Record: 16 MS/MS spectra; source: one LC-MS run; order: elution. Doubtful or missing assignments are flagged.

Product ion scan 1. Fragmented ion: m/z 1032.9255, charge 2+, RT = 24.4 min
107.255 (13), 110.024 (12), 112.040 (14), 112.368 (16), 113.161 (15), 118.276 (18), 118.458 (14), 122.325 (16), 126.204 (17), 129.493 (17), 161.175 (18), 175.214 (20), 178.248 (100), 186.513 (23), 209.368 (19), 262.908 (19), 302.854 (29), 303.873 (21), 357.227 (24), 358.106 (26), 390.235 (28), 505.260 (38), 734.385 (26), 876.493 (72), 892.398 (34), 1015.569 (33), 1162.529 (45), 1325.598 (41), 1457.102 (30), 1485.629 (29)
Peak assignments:
m/z 390.24: y3 +DKK
m/z 1162.53: y11
m/z 1325.60: y12 +Y
m/z 1485.63: y13 +C(cam)
Best candidate: ETYDAC(cam)YAEAQSGDNDKK
How sure: low

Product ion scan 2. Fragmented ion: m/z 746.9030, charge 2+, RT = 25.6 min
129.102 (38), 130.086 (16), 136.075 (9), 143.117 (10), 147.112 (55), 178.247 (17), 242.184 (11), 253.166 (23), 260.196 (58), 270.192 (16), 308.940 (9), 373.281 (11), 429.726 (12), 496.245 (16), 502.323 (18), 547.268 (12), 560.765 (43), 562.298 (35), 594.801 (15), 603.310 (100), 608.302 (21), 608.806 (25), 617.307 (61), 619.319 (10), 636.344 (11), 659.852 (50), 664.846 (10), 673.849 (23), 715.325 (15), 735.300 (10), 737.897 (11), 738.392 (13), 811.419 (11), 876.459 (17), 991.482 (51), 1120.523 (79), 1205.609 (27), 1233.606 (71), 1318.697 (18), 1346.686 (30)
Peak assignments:
m/z 147.11: y1 +K
m/z 260.20: y2 +I
m/z 373.28: y3 +I
m/z 502.32: y4 +E
m/z 270.19: b2 +LR
m/z 562.30: b4 +YE
m/z 619.32: b5 +G
m/z 876.46: b7 +KE
m/z 991.48: b8 +D
m/z 496.25: b8 2+
m/z 1120.52: b9 +E
m/z 560.77: b9 2+
m/z 1233.61: b10 +I
m/z 617.31: b10 2+
m/z 1346.69: b11 +I
m/z 673.85: b11 2+
m/z 129.10: y1-H2O
m/z 130.09: y1-NH3
m/z 242.18: y2-H2O
m/z 1205.61: y10-H2O
m/z 603.31: y10-H2O 2+
m/z 253.17: b2-NH3
m/z 429.73: b7-H2O 2+
m/z 608.30: b10-H2O 2+
m/z 664.85: b11-H2O 2+
m/z 1318.70: a11
m/z 737.90: p-H2O 2+
m/z 738.39: p-NH3 2+
m/z 136.08: immonium Y
m/z 608.81: b10-H2O 2+ isotope
Best candidate: LRYEGKEDEIIK
How sure: very high
Stretches of unproven order: L1-R2, Y3-E4, K6-E7

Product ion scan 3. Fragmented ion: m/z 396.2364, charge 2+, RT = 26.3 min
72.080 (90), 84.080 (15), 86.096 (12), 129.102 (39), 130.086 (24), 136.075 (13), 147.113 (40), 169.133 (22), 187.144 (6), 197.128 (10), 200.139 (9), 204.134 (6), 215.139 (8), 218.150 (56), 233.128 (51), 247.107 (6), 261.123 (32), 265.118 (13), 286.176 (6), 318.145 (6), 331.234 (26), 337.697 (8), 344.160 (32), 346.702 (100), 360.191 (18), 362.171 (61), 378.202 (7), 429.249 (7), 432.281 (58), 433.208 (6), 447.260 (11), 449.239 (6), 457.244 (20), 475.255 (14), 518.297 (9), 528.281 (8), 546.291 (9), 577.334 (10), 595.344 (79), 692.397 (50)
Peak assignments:
m/z 147.11: y1 +K
m/z 218.15: y2 +A
m/z 331.23: y3 +I
m/z 432.28: y4 +T
m/z 595.34: y5 +Y
m/z 692.40: y6 +P
m/z 346.70: y6 2+
m/z 197.13: b2 +VP
m/z 360.19: b3 +Y
m/z 129.10: y1-H2O
m/z 130.09: y1-NH3
m/z 200.14: y2-H2O
m/z 577.33: y5-H2O
m/z 337.70: y6-H2O 2+
m/z 169.13: a2
m/z 187.14: TI-CO internal
m/z 215.14: TI internal
m/z 233.13: PY-CO internal
m/z 247.11: YT-H2O internal
m/z 261.12: PY internal
m/z 265.12: YT internal
m/z 286.18: TIA internal
m/z 344.16: PYT-H2O internal
m/z 362.17: PYT internal
m/z 378.20: YTI internal
m/z 449.24: YTIA internal
m/z 475.26: PYTI internal
m/z 546.29: PYTIA internal
m/z 72.08: immonium V
m/z 84.08: immonium K-NH3
m/z 86.10: immonium L/I
m/z 136.08: immonium Y
Best candidate: VPYTIAK
How sure: very high
Stretches of unproven order: none

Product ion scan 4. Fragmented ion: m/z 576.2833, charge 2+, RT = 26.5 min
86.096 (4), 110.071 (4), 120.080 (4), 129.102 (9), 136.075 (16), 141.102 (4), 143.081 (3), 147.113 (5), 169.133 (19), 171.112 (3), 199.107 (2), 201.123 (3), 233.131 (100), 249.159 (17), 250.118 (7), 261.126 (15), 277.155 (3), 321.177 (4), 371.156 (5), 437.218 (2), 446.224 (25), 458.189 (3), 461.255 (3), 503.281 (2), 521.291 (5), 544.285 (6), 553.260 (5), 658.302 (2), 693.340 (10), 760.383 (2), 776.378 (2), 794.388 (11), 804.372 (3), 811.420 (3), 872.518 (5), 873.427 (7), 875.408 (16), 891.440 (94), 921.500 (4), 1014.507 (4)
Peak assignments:
m/z 147.11: y1 +K
m/z 321.18: y3 +SS
m/z 521.29: y5 +SI
m/z 693.34: y7 +GD
m/z 794.39: y8 +T
m/z 891.44: y9 +P
m/z 446.22: y9 2+
m/z 261.13: b2 +M(ox)L
m/z 129.10: y1-H2O
m/z 503.28: y5-H2O
m/z 776.38: y8-H2O
m/z 873.43: y9-H2O
m/z 437.22: y9-H2O 2+
m/z 233.13: a2
m/z 544.29: p-CH4SO 2+
m/z 171.11: PT-CO internal
m/z 199.11: PT internal
m/z 201.12: SI internal
m/z 371.16: PTGD internal
m/z 458.19: PTGDS internal
m/z 86.10: immonium L/I
Best candidate: M(ox)LPTGDSISSK
How sure: very high
Stretches of unproven order: M1-L2, G5-D6, S7-I8

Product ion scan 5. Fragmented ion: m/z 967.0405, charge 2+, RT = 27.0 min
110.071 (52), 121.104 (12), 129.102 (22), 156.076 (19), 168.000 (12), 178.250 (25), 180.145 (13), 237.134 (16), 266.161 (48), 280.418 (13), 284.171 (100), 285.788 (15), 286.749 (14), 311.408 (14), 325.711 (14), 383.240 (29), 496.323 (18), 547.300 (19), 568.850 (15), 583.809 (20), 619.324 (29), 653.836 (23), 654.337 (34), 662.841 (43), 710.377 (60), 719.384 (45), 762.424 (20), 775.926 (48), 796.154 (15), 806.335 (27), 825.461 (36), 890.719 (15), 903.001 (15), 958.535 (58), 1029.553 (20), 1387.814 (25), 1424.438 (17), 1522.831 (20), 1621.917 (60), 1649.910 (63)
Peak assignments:
m/z 284.17: y2 +HK
m/z 383.24: y3 +V
m/z 496.32: y4 +L
m/z 547.30: b4
m/z 1029.55: b9
m/z 583.81: b10 2+ +H
m/z 619.32: b11 2+ +A
m/z 662.84: b12 2+ +S
m/z 719.38: b13 2+ +L
m/z 775.93: b14 2+ +L
m/z 1649.91: b15 +V
m/z 825.46: b15 2+
m/z 129.10: y1-H2O
m/z 266.16: y2-H2O
m/z 653.84: b12-H2O 2+
m/z 710.38: b13-H2O 2+
m/z 1621.92: a15
m/z 958.54: p-NH3 2+
m/z 237.13: VH internal
m/z 110.07: immonium H
m/z 654.34: b12-H2O 2+ isotope
Best candidate: QVYRPGQTVHASLLVHK
How sure: very high
Stretches of unproven order: Q1-R4, P5-V9, H16-K17

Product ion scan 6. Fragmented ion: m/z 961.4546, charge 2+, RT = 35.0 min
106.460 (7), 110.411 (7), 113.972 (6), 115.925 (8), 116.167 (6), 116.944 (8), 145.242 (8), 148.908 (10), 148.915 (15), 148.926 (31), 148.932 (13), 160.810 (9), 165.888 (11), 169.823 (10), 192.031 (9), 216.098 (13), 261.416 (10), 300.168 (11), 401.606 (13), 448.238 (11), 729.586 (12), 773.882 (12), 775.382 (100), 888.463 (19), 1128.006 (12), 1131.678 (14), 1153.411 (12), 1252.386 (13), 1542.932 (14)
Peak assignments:
m/z 448.24: y4
m/z 775.38: y7 +PTE
m/z 888.46: y8 +I
m/z 216.10: b2 +NT
Best candidate: NTIDNTEM(ox)VIPTEETAK
How sure: high
Stretches of unproven order: N1-T2, I3-V9, P11-E13, E14-K17

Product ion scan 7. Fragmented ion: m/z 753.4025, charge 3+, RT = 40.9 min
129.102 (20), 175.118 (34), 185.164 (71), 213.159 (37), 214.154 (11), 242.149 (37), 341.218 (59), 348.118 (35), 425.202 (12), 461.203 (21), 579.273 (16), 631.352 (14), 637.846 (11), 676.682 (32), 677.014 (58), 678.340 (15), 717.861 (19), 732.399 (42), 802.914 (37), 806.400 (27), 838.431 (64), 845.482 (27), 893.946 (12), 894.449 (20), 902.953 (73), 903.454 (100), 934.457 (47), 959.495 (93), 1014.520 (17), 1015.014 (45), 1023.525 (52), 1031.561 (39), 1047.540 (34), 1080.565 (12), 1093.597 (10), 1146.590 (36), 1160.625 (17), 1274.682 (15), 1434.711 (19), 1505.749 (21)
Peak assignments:
m/z 175.12: y1 +R
m/z 631.35: y5
m/z 732.40: y6 +T
m/z 845.48: y7 +L
m/z 1031.56: y8 +W
m/z 1146.59: y9 +D
m/z 1274.68: y10 +K
m/z 637.85: y10 2+
m/z 1434.71: y11 +C(cam)
m/z 717.86: y11 2+
m/z 1505.75: y12 +A
m/z 802.91: y13 2+ +V
m/z 838.43: y14 2+ +A
m/z 902.95: y15 2+ +E
m/z 959.50: y16 2+ +L
m/z 1023.53: y17 2+ +Q
m/z 213.16: b2 +VL
m/z 341.22: b3 +Q
m/z 893.95: y15-H2O 2+
m/z 1015.01: y17-NH3 2+
m/z 185.16: a2
m/z 214.15: LQ-CO internal
m/z 242.15: LQ internal
m/z 894.45: y15-H2O 2+ isotope
m/z 903.45: y15 2+ isotope
Best candidate: VLQLEAVAC(cam)KDWLTNKVDR
How sure: very high
Taxon: Prevotella intermedia; Stretches of unproven order: V1-L2, N15-D18

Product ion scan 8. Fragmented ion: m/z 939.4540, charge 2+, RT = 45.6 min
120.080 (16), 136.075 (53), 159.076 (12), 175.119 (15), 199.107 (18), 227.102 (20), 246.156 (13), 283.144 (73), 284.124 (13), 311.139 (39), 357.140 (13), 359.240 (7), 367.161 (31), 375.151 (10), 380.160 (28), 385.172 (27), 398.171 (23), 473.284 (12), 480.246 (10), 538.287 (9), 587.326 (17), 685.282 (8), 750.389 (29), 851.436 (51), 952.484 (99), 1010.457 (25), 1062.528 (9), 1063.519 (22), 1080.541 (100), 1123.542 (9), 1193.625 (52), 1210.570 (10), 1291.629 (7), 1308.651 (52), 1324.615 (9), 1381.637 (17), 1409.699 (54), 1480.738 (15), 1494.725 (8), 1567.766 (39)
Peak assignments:
m/z 175.12: y1 +R
m/z 246.16: y2 +A
m/z 359.24: y3 +L
m/z 473.28: y4 +N
m/z 587.33: y5 +N
m/z 750.39: y6 +Y
m/z 851.44: y7 +T
m/z 952.48: y8 +T
m/z 1080.54: y9 +Q
m/z 1193.63: y10 +L
m/z 1308.65: y11 +D
m/z 1409.70: y12 +T
m/z 1480.74: y13 +A
m/z 1567.77: y14 +S
m/z 311.14: b2 +YF
m/z 398.17: b3 +S
m/z 685.28: b6 +ATD
m/z 1062.53: y9-H2O
m/z 1063.52: y9-NH3
m/z 1291.63: y11-NH3
m/z 380.16: b3-H2O
m/z 283.14: a2
m/z 159.08: SA internal
m/z 375.15: SATD internal
m/z 120.08: immonium F
m/z 136.08: immonium Y
Best candidate: YFSATDLQTTYNNLAR
How sure: very high
Stretches of unproven order: Y1-F2

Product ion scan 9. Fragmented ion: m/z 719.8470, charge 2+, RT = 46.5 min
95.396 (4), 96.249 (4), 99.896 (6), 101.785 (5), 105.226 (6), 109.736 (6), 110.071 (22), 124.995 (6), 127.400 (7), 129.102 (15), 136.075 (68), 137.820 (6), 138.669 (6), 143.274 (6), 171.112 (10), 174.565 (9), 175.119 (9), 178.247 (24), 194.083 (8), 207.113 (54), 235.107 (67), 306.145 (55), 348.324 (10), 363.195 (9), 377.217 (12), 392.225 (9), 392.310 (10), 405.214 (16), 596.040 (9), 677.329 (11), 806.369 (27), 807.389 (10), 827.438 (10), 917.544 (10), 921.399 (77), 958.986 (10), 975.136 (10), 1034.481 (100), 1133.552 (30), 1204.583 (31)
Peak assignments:
m/z 175.12: y1 +R
m/z 677.33: y5
m/z 806.37: y6 +E
m/z 921.40: y7 +D
m/z 1034.48: y8 +I
m/z 1204.58: y10 +AV
m/z 235.11: b2 +YA
m/z 306.15: b3 +A
m/z 405.21: b4 +V
m/z 207.11: a2
m/z 377.22: a4
m/z 171.11: AV internal
m/z 136.08: immonium Y
Best candidate: YAAVIDEIEEMR
How sure: very high
Taxon: Prevotella intermedia; Stretches of unproven order: Y1-A2, I8-M11

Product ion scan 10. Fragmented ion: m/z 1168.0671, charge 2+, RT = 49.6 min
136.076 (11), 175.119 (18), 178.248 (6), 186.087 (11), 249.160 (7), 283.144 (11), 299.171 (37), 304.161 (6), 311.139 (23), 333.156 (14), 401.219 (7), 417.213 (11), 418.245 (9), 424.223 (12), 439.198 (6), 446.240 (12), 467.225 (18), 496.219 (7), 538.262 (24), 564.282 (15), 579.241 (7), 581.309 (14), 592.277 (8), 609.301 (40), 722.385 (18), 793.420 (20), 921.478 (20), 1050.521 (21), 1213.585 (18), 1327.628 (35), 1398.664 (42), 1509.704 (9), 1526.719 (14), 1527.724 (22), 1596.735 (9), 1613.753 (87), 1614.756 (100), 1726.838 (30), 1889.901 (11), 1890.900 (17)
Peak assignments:
m/z 175.12: y1 +R
m/z 304.16: y2 +E
m/z 467.23: y3 +Y
m/z 538.26: y4 +A
m/z 793.42: y7 +ALA
m/z 921.48: y8 +Q
m/z 1050.52: y9 +E
m/z 1213.59: y10 +Y
m/z 1327.63: y11 +N
m/z 1398.66: y12 +A
m/z 1526.72: y13 +Q
m/z 1889.90: y16 +YIS
m/z 299.17: b3 +LGQ
m/z 446.24: b4 +F
m/z 609.30: b5 +Y
m/z 722.39: b6 +I
m/z 1613.75: b14
m/z 1726.84: b15 +L
m/z 1509.70: y13-NH3
m/z 592.28: b5-NH3
m/z 1596.74: b14-NH3
m/z 418.25: a4
m/z 581.31: a5
m/z 186.09: GQ internal
m/z 283.14: FY-CO internal
m/z 311.14: FY internal
m/z 333.16: GQF internal
m/z 424.22: FYI internal
m/z 439.20: QFY internal
m/z 496.22: GQFY internal
m/z 136.08: immonium Y
m/z 1527.72: y13 isotope
m/z 1614.76: b14 isotope
m/z 1890.90: y16 isotope
Best candidate: LGQFYISQANYEQALAAYER
How sure: very high
Stretches of unproven order: L1-Q3

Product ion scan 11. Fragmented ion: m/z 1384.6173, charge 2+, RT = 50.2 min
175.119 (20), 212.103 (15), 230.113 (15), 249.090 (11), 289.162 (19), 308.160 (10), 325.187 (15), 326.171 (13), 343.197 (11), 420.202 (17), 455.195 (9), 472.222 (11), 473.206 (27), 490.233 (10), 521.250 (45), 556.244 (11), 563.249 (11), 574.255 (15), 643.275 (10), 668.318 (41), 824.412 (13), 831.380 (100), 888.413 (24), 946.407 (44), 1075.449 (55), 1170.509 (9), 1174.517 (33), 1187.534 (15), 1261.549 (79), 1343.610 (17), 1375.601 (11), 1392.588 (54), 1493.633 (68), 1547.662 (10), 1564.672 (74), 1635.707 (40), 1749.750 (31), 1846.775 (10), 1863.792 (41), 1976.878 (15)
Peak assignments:
m/z 175.12: y1 +R
m/z 289.16: y2 +N
m/z 420.20: y3 +M
m/z 521.25: y4 +T
m/z 668.32: y5 +F
m/z 831.38: y6 +Y
m/z 946.41: y7 +D
m/z 1075.45: y8 +E
m/z 1174.52: y9 +V
m/z 1261.55: y10 +S
m/z 1392.59: y11 +M
m/z 1493.63: y12 +T
m/z 1564.67: y13 +A
m/z 1635.71: y14 +A
m/z 1749.75: y15 +N
m/z 1863.79: y16 +N
m/z 1976.88: y17 +L
m/z 230.11: b2 +QT
m/z 343.20: b3 +I
m/z 490.23: b4 +M(ox)
m/z 1846.78: y16-NH3
m/z 212.10: b2-H2O
m/z 325.19: b3-H2O
m/z 326.17: b3-NH3
m/z 472.22: b4-H2O
m/z 473.21: b4-NH3
m/z 574.26: b5-NH3
m/z 888.41: b8-NH3
m/z 1187.53: b11-NH3
m/z 1375.60: p-H2O 2+
m/z 249.09: M(ox)T internal
Best candidate: QTIM(ox)TSNLNNAATMSVEDYFTMNR
How sure: very high
Stretches of unproven order: Q1-T2, T5-N7

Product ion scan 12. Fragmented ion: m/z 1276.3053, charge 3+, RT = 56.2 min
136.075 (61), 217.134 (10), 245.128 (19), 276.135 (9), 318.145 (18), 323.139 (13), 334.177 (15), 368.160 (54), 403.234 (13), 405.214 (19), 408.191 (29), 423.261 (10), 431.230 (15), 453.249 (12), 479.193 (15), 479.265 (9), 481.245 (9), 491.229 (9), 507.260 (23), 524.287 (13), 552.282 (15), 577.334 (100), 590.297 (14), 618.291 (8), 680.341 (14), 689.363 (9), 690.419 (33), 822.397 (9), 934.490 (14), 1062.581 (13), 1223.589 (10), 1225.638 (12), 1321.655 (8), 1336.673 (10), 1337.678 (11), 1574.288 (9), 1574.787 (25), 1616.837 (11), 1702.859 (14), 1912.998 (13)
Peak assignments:
m/z 423.26: y3 +YLK
m/z 577.33: y5 +PG
m/z 690.42: y6 +I
m/z 934.49: y8 +ED
m/z 1062.58: y9 +K
m/z 1225.64: y10 +Y
m/z 1702.86: y15
m/z 1913.00: y17 +PL
m/z 1574.29: y28 2+
m/z 368.16: b3 +FGY
m/z 481.25: b4 +L
m/z 552.28: b5 +A
m/z 680.34: b6 +Q
m/z 453.25: a4
m/z 524.29: a5
m/z 217.13: PF-CO internal
m/z 245.13: PF internal
m/z 318.15: PGY internal
m/z 334.18: GYL internal
m/z 405.21: GYLA internal
m/z 408.19: PFY internal
m/z 431.23: IPGY internal
m/z 507.26: PFYV internal
m/z 136.08: immonium Y
m/z 1574.79: y28 2+ isotope
Best candidate: FGYLAQPFYVTVDNQGNPLSGSFVYKEDIPGYLK
How sure: high
Stretches of unproven order: F1-Y3, P7-N17, P18-L19, S20-V24, E27-D28, P30-G31, Y32-K34

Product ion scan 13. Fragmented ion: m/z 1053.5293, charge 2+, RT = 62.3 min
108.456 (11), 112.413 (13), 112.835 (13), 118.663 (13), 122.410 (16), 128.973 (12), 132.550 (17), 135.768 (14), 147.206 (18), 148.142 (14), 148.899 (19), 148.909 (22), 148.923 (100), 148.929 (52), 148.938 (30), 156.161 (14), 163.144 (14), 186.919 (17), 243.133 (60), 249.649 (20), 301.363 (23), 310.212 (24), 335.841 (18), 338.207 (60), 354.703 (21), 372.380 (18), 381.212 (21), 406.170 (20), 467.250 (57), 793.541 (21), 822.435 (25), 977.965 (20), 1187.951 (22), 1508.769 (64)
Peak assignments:
m/z 381.21: y3 +YAK
m/z 822.44: y7
m/z 1508.77: y13
m/z 338.21: b3 +(pyro)-QLI
m/z 467.25: b4 +E
m/z 310.21: a3
m/z 406.17: NYQ internal
Best candidate: (pyro)-QLIEMPALNYQVVNEYAK
How sure: high
Stretches of unproven order: Q1-I3, P6-Q11, V12-E15, Y16-K18

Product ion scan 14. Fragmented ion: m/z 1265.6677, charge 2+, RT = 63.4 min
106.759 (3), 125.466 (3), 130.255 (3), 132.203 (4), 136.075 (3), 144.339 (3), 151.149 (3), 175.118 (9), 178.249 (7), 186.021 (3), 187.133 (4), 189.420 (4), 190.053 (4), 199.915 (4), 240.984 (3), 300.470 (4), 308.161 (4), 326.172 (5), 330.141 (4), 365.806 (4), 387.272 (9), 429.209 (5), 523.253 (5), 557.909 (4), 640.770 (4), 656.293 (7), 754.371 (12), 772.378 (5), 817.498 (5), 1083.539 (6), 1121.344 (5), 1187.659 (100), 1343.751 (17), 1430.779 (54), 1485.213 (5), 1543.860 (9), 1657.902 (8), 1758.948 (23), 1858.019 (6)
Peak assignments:
m/z 175.12: y1 +R
m/z 387.27: y3 +LV
m/z 817.50: y7
m/z 1187.66: y10 +PSW
m/z 1343.75: y12 +GV
m/z 1430.78: y13 +S
m/z 1543.86: y14 +I
m/z 1657.90: y15 +N
m/z 1758.95: y16 +T
m/z 1858.02: y17 +V
m/z 772.38: b7
m/z 326.17: b3-H2O
m/z 656.29: b6-NH3
m/z 754.37: b7-H2O
m/z 330.14: SQN internal
m/z 429.21: SQNV internal
Best candidate: ETLSQNVTNISGVPSWMLSVLVR
How sure: high
Stretches of unproven order: E1-N6, G12-V13, P14-W16, M17-V20, L21-V22

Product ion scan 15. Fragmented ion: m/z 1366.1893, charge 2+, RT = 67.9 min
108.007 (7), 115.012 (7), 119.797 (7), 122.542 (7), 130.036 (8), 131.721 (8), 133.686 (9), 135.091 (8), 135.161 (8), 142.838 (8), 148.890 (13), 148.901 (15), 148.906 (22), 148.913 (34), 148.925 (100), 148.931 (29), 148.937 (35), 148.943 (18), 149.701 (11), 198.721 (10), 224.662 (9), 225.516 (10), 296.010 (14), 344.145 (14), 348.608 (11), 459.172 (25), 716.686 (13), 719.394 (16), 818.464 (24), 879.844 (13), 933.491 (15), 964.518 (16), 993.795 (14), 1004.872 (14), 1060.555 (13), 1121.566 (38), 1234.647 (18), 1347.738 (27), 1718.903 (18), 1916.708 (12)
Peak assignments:
m/z 719.39: y7
m/z 818.46: y8 +V
m/z 933.49: y9 +D
m/z 1121.57: y11 +TS
m/z 1234.65: y12 +I
m/z 1347.74: y13 +L
m/z 1718.90: y16 +EEI
m/z 459.17: b4
m/z 964.52: y18-H2O 2+
m/z 344.15: DEV internal
Best candidate: VDDEVLDNLEEILITSDVGVDTTVK
How sure: high
Taxon: Prevotella intermedia; Stretches of unproven order: V1-E4, V5-L9, E10-I12, T15-S16, G19-K25

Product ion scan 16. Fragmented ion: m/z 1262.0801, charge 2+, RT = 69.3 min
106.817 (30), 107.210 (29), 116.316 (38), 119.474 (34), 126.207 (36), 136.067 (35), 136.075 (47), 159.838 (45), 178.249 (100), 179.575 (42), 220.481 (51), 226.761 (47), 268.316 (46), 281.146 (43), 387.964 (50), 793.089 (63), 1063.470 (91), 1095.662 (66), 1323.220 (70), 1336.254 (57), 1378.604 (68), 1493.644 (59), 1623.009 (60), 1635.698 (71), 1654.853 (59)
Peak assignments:
m/z 1063.47: b8
m/z 1378.60: b10 +WE
m/z 1493.64: b11 +D
m/z 1635.70: b13 +AA
m/z 136.08: immonium Y
Best candidate: EYYDLEHLWEDAALTQIADLD
How sure: low

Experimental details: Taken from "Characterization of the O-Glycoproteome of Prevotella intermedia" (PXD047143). Sample source (organism): Prevotella intermedia ATCC 25611 = DSM 20706. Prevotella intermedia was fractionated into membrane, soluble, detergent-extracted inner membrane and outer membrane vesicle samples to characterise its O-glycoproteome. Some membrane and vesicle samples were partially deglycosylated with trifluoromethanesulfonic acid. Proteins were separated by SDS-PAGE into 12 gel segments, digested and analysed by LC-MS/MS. Sample details: strain: ATCC 25611. Cleavage enzyme: trypsin. MS instrument: Orbitrap Fusion Lumos.